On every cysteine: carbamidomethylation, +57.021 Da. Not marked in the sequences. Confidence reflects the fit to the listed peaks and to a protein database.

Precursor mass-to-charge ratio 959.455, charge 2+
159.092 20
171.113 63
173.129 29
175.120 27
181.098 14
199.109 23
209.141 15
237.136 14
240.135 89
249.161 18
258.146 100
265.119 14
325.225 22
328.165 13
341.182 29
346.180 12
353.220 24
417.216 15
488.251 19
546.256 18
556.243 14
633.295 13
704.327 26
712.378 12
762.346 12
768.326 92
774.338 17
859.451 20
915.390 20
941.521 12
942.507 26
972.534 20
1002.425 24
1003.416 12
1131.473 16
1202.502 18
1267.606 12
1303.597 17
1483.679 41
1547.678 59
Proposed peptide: GLSIPTFAESFPDKFM(ox)D 0.99
Modified residues: oxidation on M16
Formula: C88H128N18O28S
Explained intensity: 68%
Precursor neutral mass: 1916.895 Da
Fragment annotation: 556.243 = y(4); 768.326 = y(6); 915.390 = y(7); 1002.425 = y(8); 1131.473 = y(9); 1202.502 = y(10); 1547.678 = y(13); 774.338 = y(13)^2; 171.113 = b(2); 258.146 = b(3); 704.327 = y(6)-64; 1483.679 = y(13)-64; 240.135 = b(3)-18; 353.220 = b(4)-18; 181.098 = int. PT-18; 199.109 = int. PT; 341.182 = int. PDK; 417.216 = int. PTFA; 488.251 = int. FPDK; 546.256 = int. PTFAE

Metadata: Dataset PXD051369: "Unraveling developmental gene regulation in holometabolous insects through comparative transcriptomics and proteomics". Taxonomy: Bombyx mori. Sample details: material: whole animal; time: pupa, day 3 post-pupation; stage: pupa. Proteins were proteolysed with trypsin. MS/MS on Orbitrap Exploris 480, fragmentation by HCD.